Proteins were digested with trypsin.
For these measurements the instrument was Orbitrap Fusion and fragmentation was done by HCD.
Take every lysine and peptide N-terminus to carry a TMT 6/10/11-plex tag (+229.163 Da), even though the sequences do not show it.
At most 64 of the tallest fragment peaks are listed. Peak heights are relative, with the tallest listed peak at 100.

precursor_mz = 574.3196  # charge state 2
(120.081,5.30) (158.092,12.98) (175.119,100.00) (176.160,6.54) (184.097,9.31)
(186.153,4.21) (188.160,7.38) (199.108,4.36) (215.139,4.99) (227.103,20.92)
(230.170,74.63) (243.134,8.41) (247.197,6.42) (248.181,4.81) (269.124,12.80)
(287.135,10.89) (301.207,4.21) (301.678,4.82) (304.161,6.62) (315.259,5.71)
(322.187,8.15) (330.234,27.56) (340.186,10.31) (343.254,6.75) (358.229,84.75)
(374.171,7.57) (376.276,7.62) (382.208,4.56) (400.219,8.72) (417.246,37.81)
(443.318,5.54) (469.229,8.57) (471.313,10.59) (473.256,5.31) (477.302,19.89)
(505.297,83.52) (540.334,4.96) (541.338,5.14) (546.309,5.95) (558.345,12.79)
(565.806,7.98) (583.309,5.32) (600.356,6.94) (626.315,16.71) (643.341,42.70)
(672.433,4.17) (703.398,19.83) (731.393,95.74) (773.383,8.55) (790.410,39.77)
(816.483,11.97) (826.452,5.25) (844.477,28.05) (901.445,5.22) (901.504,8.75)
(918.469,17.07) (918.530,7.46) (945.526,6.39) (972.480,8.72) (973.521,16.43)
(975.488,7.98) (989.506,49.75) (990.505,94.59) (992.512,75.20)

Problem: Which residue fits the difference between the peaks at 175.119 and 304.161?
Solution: Measured gap 129.042 versus residue mass 129.043: a match to glutamate (E).

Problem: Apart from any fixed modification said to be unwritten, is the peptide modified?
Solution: No modifications to list.

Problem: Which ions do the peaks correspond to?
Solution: y1 +R at 175.119; y2 +E at 304.161; y3 +L at 417.246; b1 +L at 343.254; b3 +EQ at 600.356; b4 +M at 731.393; b5 +L at 844.477; b6 +E at 973.521; y1-NH3 at 158.092; y2-NH3 at 287.135; y3-NH3 at 400.219; a1 at 315.259; a4 at 703.398; a5 at 816.483; a6 at 945.526; precursor-NH3++ at 565.806; intact tag at 230.170

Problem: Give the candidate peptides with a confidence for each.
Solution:
1. LEQMLER [95%]

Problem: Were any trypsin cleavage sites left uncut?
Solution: No missed cleavages.